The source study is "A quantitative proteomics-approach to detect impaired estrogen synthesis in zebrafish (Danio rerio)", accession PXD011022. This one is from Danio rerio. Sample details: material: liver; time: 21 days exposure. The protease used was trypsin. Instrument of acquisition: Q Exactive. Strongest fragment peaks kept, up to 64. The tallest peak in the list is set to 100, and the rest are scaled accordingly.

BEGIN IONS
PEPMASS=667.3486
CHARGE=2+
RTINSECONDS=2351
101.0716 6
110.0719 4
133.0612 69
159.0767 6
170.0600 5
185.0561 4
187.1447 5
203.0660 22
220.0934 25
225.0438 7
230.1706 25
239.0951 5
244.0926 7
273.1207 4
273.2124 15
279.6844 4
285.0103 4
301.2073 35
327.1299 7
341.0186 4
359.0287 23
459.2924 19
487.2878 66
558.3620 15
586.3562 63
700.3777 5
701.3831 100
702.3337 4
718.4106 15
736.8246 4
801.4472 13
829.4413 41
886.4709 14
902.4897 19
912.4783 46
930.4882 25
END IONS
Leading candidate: (+229.16)-AWVDQTIASN (0.99)
Modified residues: a TMT 6/10/11-plex tag on the N-terminus
Theoretical neutral mass: 1332.6877 Da
Error: -3.8 ppm
Intensity explained: 84%
Protein's organism: Danio rerio
Measured neutral mass: 1332.683 Da
Residues the ladder does not order: I7-A8
Peaks accounted for:
  133.06 y1
  220.09 y2
  301.21 b1
  487.29 b2
  586.36 b3
  701.38 b4
  829.44 b5
  930.49 b6
  203.07 y2-NH3
  273.12 y3-H2O
  912.48 b6-H2O
  273.21 a1
  459.29 a2
  558.36 a3
  801.45 a5
  902.49 a6
  159.08 int. AS
  244.09 int. DQ
  101.07 imm(Q)
  230.17 tag ion